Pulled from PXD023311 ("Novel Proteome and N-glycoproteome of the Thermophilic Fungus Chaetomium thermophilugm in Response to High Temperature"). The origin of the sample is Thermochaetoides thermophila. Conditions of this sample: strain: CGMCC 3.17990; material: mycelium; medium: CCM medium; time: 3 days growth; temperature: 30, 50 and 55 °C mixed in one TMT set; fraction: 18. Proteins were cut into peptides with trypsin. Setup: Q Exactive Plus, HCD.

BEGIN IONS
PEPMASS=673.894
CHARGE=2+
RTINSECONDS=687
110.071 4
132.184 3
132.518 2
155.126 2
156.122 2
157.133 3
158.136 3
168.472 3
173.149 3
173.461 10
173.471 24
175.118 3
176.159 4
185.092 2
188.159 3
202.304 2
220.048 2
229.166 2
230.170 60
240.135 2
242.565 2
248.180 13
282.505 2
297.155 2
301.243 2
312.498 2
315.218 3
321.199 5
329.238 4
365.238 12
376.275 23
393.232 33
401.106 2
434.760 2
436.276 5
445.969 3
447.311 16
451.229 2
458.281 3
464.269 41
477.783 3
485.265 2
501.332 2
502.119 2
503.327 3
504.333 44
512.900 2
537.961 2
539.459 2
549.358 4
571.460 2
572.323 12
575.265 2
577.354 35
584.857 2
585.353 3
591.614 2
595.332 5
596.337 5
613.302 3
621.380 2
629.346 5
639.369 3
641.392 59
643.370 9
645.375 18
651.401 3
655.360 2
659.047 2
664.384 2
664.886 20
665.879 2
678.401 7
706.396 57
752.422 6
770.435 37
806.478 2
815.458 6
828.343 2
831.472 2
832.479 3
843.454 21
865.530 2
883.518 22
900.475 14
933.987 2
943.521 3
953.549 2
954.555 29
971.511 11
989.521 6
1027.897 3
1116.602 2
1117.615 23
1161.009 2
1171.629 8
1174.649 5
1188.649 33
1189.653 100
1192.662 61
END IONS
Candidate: (+229.16)-YAIEHGAK(+229.16)
Certainty: 0.99
Competing matches: none
PTMs: a TMT 6/10/11-plex tag on the N-terminus and a TMT 6/10/11-plex tag on K8; Molecular formula: C56[13C]8H101N13[15N]2O16; Monoisotopic mass: 1345.7760 Da; Share of listed intensity explained: 55%; Bond coverage: 7 of 7; From protein: Phosphoglycerate kinase (CTHT_0037370, G0S7X8); Position in protein: 50-57; Observed mass: 1345.773 Da; Stretches of unproven order: none
Fragment annotation: 110.071 H immonium; 230.170 whole tag; 321.199 y4++; 365.238 a1; 376.275 y1; 393.232 b1; 436.276 a2; 447.311 y2; 451.229 internal AIEH; 464.269 b2; 477.783 y7++; 504.333 y3; 549.358 a3; 577.354 b3; 641.392 y4; 664.886 precursor-H2O++; 678.401 a4; 706.396 b4; 752.422 y5-H2O; 770.435 y5; 815.458 a5; 843.454 b5; 883.518 y6; 900.475 b6; 943.521 a7; 954.555 y7; 971.511 b7